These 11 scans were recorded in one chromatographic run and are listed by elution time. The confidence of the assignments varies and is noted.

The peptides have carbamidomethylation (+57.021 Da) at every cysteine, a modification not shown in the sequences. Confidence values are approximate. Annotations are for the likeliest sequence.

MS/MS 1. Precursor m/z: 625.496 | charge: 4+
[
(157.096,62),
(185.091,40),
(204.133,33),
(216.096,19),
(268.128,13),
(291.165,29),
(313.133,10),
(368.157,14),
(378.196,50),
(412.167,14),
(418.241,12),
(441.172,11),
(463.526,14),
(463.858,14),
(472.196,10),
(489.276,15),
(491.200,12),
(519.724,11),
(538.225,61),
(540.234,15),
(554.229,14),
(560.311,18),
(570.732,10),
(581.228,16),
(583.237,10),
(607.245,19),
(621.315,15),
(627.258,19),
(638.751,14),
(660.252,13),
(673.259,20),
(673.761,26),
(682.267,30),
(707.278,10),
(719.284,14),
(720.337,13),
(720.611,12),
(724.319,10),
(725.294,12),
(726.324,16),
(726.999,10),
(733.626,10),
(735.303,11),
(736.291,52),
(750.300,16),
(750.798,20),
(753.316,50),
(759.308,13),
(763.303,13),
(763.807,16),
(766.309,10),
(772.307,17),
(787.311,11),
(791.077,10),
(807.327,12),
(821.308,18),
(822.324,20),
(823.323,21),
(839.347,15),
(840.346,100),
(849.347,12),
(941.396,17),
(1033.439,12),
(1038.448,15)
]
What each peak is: 157.096 a2, 185.091 b2, 204.133 y2, 216.096 int. SQ, 268.128 b3-H2O, 291.165 y3, 313.133 b6²⁺, 368.157 y7-H2O²⁺, 378.196 y4, 412.167 y8-NH3²⁺, 441.172 int. TSDH, 519.724 y10²⁺, 538.225 y5, 607.245 b6-H2O, 638.751 b12-H3PO4²⁺, 682.267 b13-H3PO4²⁺, 724.319 b7, 735.303 y7-H2O, 736.291 y7-NH3, 753.316 y7, 821.308 b15-H2O²⁺, 822.324 b8-NH3, 823.323 y8-NH3, 839.347 b8, 840.346 y8, 941.396 y9, 1033.439 b10, 1038.448 y10
Ranking:
1. SPTSDHVN[Deamidated]GHCT[Phospho]SPTSQSCSSGK, good
Theoretical neutral mass: 2497.9475 Da

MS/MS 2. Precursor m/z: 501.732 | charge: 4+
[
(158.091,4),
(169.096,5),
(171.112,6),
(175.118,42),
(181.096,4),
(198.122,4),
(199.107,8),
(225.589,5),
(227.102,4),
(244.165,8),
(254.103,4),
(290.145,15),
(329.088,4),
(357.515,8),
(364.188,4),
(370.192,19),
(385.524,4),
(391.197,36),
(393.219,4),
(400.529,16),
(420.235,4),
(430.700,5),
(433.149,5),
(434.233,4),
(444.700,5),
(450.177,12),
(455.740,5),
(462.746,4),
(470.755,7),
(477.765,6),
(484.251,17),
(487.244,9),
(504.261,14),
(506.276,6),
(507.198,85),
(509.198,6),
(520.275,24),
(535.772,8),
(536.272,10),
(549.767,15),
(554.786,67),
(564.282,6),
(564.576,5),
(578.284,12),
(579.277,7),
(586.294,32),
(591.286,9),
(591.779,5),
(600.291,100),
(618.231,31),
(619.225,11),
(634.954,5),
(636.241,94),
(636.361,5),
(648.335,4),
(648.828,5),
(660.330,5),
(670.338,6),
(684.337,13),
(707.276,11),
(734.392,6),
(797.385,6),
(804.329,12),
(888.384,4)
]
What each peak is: 158.091 y1-NH3, 169.096 int. PA, 171.112 a2, 175.118 y1, 181.096 b2-H2O, 199.107 b2, 225.589 y3²⁺, 254.103 y4²⁺, 290.145 y2, 400.529 b10³⁺, 433.149 y3-NH3, 450.177 y3, 507.198 y4, 509.198 y9-H2O²⁺, 520.275 b9²⁺, 564.576 y14³⁺, 578.284 b5, 591.286 b10-H2O²⁺, 591.779 b10-NH3²⁺, 600.291 b10²⁺, 618.231 y5-H2O, 636.241 y5, 684.337 b12²⁺, 707.276 y6, 734.392 b6, 804.329 y7
Ranking:
1. TPLHERPHACPAEGCDR as its M+1 isotope, firm
Theoretical neutral mass: 2001.8898 Da

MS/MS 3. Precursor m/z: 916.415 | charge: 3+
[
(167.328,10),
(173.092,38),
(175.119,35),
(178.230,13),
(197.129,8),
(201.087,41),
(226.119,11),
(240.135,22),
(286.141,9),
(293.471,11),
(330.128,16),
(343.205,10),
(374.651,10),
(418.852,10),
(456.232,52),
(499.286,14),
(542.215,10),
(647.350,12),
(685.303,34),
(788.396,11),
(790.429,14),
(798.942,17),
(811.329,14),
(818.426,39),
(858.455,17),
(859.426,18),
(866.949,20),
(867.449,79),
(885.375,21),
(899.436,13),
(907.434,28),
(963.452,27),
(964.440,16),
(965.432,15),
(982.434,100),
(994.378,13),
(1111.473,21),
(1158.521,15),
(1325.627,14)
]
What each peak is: 173.092 a2, 175.119 y1, 201.087 b2, 330.128 b3, 456.232 y4, 542.215 b5-H2O, 685.303 y7, 885.375 y9, 982.434 y10, 1111.473 y11
Ranking:
1. AEETEQMIEKETSKEPAEGGDGSHR as its M+2 isotope, tentative
2. AEETEQ[Deamidated]MIEKETSKEPAEGGDGSHR as its M+1 isotope, speculative
Either deamidation, or the instrument picked a heavier isotope.

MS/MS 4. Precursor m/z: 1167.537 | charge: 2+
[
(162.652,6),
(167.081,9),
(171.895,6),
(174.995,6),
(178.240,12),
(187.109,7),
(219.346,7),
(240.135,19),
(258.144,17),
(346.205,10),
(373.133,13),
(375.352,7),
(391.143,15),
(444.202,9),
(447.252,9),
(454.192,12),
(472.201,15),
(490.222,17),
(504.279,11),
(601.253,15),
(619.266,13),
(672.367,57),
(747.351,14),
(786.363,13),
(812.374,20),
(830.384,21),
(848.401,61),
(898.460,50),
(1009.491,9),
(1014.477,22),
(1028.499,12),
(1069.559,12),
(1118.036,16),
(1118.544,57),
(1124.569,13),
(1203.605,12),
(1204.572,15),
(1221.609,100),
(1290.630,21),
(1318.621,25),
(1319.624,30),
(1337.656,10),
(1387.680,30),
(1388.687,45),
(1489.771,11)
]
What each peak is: 187.109 int. SV, 258.144 y2-NH3, 346.205 y3, 373.133 b4-H3PO4, 447.252 y4, 472.201 b5-H3PO4, 504.279 y5, 601.253 b6-H3PO4, 672.367 y7, 830.384 b8-H3PO4, 898.460 y9, 1009.491 y10-H2O, 1014.477 b10-H3PO4, 1118.036 prec-H3PO4²⁺, 1118.544 prec-H3PO4²⁺ iso1, 1124.569 y11, 1203.605 y12-H2O, 1204.572 y12-NH3, 1221.609 y12, 1290.630 y13-H2O, 1387.680 y14-H2O, 1388.687 y14-NH3
Ranking:
1. T[Phospho]SN[Deamidated]SVEKTPSPPEPEPAGTAQK as its M+1 isotope, good
Theoretical neutral mass: 2332.0472 Da

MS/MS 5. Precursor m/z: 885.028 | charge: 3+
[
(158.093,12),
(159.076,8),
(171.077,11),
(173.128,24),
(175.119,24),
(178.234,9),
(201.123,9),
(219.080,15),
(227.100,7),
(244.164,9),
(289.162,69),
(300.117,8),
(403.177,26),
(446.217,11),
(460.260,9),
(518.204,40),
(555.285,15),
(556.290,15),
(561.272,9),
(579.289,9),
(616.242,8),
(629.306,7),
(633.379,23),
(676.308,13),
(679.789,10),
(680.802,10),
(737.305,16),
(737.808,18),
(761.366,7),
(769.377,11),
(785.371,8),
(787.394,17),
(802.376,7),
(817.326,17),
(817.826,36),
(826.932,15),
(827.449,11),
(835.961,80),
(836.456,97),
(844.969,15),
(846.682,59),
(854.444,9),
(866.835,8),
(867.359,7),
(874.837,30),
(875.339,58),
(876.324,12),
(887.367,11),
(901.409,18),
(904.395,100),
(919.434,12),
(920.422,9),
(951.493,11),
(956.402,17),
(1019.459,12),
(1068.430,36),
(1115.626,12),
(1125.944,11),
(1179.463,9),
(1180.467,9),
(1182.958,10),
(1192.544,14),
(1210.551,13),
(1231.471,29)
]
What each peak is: 158.093 y1-NH3, 175.119 y1, 219.080 a2, 289.162 y3, 403.177 b3, 518.204 b4, 616.242 int. PMGSQD, 676.308 y7, 679.789 b11²⁺, 737.305 b12²⁺, 737.808 b12²⁺ iso1, 785.371 b7, 817.326 b13²⁺, 817.826 b13²⁺ iso1, 874.837 b14²⁺, 875.339 b14²⁺ iso1, 887.367 y9-NH3, 904.395 y9, 1179.463 y11, 1180.467 y11 iso1
Ranking:
1. DMRDPAVCRPCDCDPMGSQDGGR as its M+1 isotope, good
Theoretical neutral mass: 2651.0403 Da

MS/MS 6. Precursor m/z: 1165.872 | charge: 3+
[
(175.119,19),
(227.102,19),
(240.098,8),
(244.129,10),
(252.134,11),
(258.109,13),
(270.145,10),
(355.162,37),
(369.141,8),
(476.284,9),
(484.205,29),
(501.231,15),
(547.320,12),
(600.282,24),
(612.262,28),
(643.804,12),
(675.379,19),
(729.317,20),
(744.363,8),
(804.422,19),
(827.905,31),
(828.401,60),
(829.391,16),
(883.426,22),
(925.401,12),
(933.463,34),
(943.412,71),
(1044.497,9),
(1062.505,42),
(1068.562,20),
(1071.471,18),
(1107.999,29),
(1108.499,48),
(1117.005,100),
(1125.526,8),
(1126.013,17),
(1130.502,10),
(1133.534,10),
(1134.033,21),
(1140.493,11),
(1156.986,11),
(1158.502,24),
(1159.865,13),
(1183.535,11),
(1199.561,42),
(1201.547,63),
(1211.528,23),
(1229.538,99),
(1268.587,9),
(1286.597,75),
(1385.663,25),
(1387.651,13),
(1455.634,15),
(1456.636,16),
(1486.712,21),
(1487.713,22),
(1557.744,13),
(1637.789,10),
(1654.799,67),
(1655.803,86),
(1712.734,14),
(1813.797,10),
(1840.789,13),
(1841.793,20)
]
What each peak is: 175.119 y1, 227.102 int. PE, 240.098 b2-H2O, 252.134 int. PAT-H2O, 258.109 b2, 270.145 int. PAT, 355.162 int. PEQ, 476.284 y4, 484.205 int. PEQE, 547.320 y5, 612.262 int. PEQEQ, 643.804 y11²⁺, 675.379 y6, 729.317 b6, 804.422 y7, 827.905 y15²⁺, 828.401 y15²⁺ iso1, 883.426 y16-NH3²⁺, 925.401 b8-H2O, 933.463 y8, 943.412 b8, 1044.497 y9-H2O, 1062.505 y9, 1071.471 b9, 1130.502 a10, 1133.534 y20²⁺, 1134.033 y20²⁺ iso1, 1140.493 b10-H2O, 1158.502 b10, 1159.865 prec-NH3³⁺, 1199.561 y10, 1201.547 a11, 1211.528 b11-H2O, 1229.538 b11, 1268.587 y11-H2O, 1286.597 y11, 1385.663 y12, 1455.634 b13, 1456.636 b13 iso1, 1486.712 y13, 1487.713 y13 iso1, 1557.744 y14, 1637.789 y15-NH3, 1654.799 y15, 1655.803 y15 iso1, 1712.734 b15, 1840.789 b16, 1841.793 b16 iso1
Ranking:
1. EQRGEEVDQSAPEQEQPATVSHEEEQASTIR as its M+1 isotope, good
Theoretical neutral mass: 3493.5829 Da

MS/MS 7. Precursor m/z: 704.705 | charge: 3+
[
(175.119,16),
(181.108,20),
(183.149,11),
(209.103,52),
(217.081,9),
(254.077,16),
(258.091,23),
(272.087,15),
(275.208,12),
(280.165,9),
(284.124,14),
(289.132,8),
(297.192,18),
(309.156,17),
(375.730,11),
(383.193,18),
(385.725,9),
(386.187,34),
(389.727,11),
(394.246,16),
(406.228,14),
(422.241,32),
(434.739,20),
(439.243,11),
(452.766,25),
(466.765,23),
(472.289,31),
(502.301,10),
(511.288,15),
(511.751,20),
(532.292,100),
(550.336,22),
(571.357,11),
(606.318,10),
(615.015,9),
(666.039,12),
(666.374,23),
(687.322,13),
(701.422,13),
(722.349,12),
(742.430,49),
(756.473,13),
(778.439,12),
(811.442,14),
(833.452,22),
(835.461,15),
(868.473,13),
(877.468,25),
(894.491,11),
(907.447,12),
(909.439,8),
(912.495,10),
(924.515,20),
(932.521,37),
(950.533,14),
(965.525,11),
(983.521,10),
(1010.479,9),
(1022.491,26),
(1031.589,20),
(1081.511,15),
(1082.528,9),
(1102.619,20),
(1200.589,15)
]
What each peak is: 275.208 y2, 284.124 int. PGE, 309.156 b4, 383.193 int. PGEV, 386.187 int. PCK, 394.246 a5, 406.228 y7-H3PO4²⁺, 422.241 b5, 466.765 b10²⁺, 532.292 y4, 550.336 b6, 742.430 y6, 833.452 b9, 912.495 y8-H3PO4, 932.521 b10, 1010.479 y8, 1031.589 b11, 1081.511 y9, 1102.619 b12
Ranking:
1. PGPGIKPGEVVATS[Phospho]PLPCKK, firm
Theoretical neutral mass: 2111.0850 Da

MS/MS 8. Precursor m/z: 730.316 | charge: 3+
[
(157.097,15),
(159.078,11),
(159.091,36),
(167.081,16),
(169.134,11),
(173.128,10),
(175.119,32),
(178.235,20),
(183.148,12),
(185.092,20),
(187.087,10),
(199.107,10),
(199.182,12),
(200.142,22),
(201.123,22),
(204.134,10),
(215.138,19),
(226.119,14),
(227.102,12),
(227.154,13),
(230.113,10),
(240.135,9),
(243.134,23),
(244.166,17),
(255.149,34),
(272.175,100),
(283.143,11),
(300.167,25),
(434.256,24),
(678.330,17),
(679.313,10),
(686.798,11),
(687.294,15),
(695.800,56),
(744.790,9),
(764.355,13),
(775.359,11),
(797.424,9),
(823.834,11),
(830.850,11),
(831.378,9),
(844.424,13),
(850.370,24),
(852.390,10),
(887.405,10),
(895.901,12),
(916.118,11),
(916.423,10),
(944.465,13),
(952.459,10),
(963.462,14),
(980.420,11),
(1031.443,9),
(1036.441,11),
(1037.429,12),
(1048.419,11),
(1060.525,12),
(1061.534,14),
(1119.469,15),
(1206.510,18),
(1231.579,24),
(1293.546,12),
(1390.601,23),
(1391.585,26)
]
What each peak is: 159.091 imm W, 272.175 a2, 300.167 b2, 434.256 y3, 678.330 y5, 695.800 y13-H3PO4²⁺, 744.790 y13²⁺, 797.424 b7, 823.834 y15²⁺, 850.370 y7, 895.901 y17-H3PO4²⁺, 1048.419 y9-H3PO4, 1119.469 y10-H3PO4, 1206.510 y11-H3PO4, 1293.546 y12-H3PO4, 1390.601 y13-H3PO4
Ranking:
1. WLLEGTPSSAS[Phospho]EGDEDMRK as its M+1 isotope, fair
2. WLLEGTPSS[Phospho]ASEGDEDMRK as its M+1 isotope, speculative
The peaks do not settle the modification site.

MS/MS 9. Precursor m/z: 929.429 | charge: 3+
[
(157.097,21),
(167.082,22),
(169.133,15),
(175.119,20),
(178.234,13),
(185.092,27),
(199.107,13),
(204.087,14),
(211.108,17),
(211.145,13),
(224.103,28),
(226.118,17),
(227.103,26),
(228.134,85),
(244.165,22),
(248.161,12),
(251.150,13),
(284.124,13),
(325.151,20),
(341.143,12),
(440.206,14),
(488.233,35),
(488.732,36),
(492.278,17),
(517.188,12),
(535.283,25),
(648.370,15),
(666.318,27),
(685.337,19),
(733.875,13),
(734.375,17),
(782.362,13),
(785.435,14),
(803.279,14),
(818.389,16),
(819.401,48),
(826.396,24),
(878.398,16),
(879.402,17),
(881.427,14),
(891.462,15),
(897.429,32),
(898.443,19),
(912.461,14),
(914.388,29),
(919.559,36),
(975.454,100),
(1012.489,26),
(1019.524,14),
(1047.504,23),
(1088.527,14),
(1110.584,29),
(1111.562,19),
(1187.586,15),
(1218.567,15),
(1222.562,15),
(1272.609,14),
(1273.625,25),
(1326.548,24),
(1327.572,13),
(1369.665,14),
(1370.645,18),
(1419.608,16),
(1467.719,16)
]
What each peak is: 175.119 y1, 325.151 y6-NH3²⁺, 488.233 y9²⁺, 488.732 y9²⁺ iso1, 492.278 int. PPPSI, 517.188 b6, 666.318 y6, 685.337 y13²⁺, 733.875 y14²⁺, 734.375 y14²⁺ iso1, 826.396 b9, 878.398 y8, 879.402 y8 iso1, 897.429 b10, 975.454 y9, 1088.527 y10, 1272.609 y12, 1369.665 y13
Ranking:
1. AGSGEDPVLAPSGT[Phospho]PPPSIPPDETFGGR as its M+1 isotope, fair
2. AGSGEDPVLAPS[Phospho]GTPPPSIPPDETFGGR as its M+1 isotope, speculative
The peaks do not settle the modification site.

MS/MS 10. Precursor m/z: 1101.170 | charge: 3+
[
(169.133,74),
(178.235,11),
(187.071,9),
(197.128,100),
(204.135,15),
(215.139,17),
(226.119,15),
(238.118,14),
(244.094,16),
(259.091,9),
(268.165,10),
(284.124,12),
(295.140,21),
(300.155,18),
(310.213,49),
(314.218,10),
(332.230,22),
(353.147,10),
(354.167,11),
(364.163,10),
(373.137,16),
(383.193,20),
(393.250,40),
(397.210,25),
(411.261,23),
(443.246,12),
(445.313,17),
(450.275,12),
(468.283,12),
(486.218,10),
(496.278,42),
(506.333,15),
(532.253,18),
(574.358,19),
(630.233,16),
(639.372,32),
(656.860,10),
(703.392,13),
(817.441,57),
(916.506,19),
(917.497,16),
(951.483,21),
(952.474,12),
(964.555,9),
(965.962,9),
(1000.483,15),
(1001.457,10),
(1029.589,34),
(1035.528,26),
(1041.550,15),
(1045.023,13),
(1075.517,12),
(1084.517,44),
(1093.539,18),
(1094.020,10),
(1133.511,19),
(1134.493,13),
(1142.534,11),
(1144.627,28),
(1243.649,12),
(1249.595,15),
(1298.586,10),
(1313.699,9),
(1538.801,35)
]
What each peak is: 187.071 b2, 204.135 y2, 284.124 int. DPA, 300.155 b3, 310.213 int. LPV, 314.218 y3-H2O, 332.230 y3, 373.137 int. NEE, 397.210 b4, 411.261 int. PVIT, 445.313 y4, 468.283 a5, 486.218 int. NEEL, 496.278 b5, 574.358 y5, 639.372 int. PVITID, 656.860 y12-H3PO4²⁺, 703.392 y6, 817.441 y7, 916.506 y8, 965.962 y17-H3PO4²⁺, 1001.457 y26³⁺, 1029.589 y9, 1133.511 y20-H3PO4²⁺, 1144.627 y10, 1538.801 y14-H3PO4
Ranking:
1. ADLPVITIDPAS[Phospho]PQS[Phospho]PES[Phospho]VDLVNEELKGK, tentative
2. ADLPVIT[Phospho]IDPASPQS[Phospho]PES[Phospho]VDLVNEELKGK, tentative
The peaks do not settle the modification site.

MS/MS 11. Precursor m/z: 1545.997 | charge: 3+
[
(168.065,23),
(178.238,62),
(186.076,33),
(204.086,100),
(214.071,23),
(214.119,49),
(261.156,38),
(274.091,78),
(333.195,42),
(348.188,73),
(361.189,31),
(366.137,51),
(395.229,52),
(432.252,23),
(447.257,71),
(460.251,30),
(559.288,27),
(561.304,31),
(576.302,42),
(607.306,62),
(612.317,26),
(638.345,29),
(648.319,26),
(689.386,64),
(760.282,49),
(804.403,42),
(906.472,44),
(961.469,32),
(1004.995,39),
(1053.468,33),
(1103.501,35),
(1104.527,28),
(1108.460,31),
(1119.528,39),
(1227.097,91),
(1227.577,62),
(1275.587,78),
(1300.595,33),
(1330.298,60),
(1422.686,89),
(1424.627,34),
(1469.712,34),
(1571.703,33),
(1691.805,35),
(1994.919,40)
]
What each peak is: 261.156 y2, 348.188 y3, 447.257 y4, 576.302 y5, 689.386 y6, 804.403 y7, 1053.468 y18²⁺, 1275.587 y22²⁺, 1571.703 y13-H2O
Ranking:
1. ES[Phospho]ET[Phospho]FSDSSPIEIIDEFPTFVSAKDDS[Phospho]PKEYTDLEVSNK, speculative
2. ESET[Phospho]FSDSS[Phospho]PIEIIDEFPTFVS[Phospho]AKDDSPKEYTDLEVSNK, speculative
3. ES[Phospho]ETFSDSS[Phospho]PIEIIDEFPTFVS[Phospho]AKDDSPKEYTDLEVSNK, speculative
4. ES[Phospho]ET[Phospho]FSDSSPIEIIDEFPTFVSAKDDSPKEY[Phospho]TDLEVSNK, speculative
The peaks do not settle the modification site.

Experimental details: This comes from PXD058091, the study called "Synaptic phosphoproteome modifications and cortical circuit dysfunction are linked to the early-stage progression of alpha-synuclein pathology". Sample origin: Mus musculus. Cortex homogenized in ammonium bicarbonate with inhibitors, acetone precipitated, reduced/alkylated (iodoethanol), barocycler trypsin digestion, C18 desalting, PolyMAC phosphopeptide enrichment; nanoLC C18 160-min gradient, Orbitrap Fusion Lumos DDA HCD. Sample conditions: strain: C57; material: sensorimotor cortex homogenate; treatment: alpha-synuclein preformed fibrils; time: 3 months post-injection; extract: phosphopeptide enrichment (PolyMAC). Enzyme: trypsin. These are HCD spectra acquired on Orbitrap Fusion Lumos.